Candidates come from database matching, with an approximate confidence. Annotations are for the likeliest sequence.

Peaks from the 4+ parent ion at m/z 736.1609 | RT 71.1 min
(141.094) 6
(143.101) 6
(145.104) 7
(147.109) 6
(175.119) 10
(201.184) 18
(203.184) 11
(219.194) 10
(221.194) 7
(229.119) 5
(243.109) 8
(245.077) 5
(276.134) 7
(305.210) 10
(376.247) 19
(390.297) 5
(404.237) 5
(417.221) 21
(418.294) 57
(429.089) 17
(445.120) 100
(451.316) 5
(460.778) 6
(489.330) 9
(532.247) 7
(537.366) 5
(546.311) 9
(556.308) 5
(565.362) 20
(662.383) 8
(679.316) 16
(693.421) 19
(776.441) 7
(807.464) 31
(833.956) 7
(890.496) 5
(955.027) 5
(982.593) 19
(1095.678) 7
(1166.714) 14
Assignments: 175.119 = y1, 417.221 = y3, 532.247 = y4, 679.316 = y5, 556.308 = y6(2+), 662.383 = y8(2+), 776.441 = y10(2+), 833.956 = y11(2+), 890.496 = y12(2+), 418.294 = b1, 565.362 = b2, 693.421 = b3, 807.464 = b4, 390.297 = a1, 537.366 = a2, 229.119 = LD internal, 243.109 = QN internal, 245.077 = DE internal, 276.134 = FQ internal, 305.210 = whole tag
Sequences that fit:
1) (itraq8)-IFQNLNGALDEVVLK(itraq8)FDQNR (confidence 99%)
PTMs: an iTRAQ 8-plex tag on the N-terminus and an iTRAQ 8-plex tag on K15
Chemical formula: C118[13C]14H213N35[15N]2O38
Calculated monoisotopic mass: 2940.6283 Da
Precursor mass error: -4.7 ppm
Bonds covered: 13 of 19
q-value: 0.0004
From protein: Multifunctional procollagen lysine hydroxylase and glycosyltransferase LH3 (Plod3, Q5U367)
Residues: 221-240

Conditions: In terms of species, the sample is from Rattus rattus. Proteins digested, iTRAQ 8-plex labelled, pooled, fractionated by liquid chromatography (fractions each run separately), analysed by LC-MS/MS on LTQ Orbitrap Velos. The sample: material: INS-1E insulinoma cells; strain: INS-1E. Proteins were cut into peptides with trypsin. Precursors were fragmented using HCD; instrument: LTQ Orbitrap Velos.